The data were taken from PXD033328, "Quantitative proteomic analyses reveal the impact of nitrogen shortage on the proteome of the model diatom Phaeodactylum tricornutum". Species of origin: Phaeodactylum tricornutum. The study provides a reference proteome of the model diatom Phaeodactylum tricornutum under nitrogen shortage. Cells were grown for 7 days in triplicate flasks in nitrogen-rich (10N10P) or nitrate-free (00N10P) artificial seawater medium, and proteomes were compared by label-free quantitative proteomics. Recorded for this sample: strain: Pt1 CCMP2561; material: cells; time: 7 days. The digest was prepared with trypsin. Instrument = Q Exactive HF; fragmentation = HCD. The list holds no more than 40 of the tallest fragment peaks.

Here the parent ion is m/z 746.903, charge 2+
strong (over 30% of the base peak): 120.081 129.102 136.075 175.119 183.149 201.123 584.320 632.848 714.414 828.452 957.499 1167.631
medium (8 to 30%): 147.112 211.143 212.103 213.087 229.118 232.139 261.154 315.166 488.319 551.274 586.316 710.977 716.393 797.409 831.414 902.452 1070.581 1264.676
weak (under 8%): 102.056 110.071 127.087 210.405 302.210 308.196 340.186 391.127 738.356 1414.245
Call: DIPPLENPESLLR [99%]
Chemical formula: C66H109N17O22 | Calculated monoisotopic mass: 1491.7933 Da | Organism: Phaeodactylum tricornutum | Measured neutral mass: 1491.791 Da | Order taken from the database: D1-I2, P8-E9, S10-L12
Assigned peaks: y1+ 175.12, y4+ 488.32, y6+ 714.41, y7+ 828.45, y8+ 957.50, y9+ 1070.58, y10+ 1167.63, y10++ 584.32, y11++ 632.85, b2+ 229.12, a2+ 201.12, int IP-CO 183.15, int IP 211.14, int NP 212.10, int IPP 308.20, int PLE 340.19, imm. E 102.06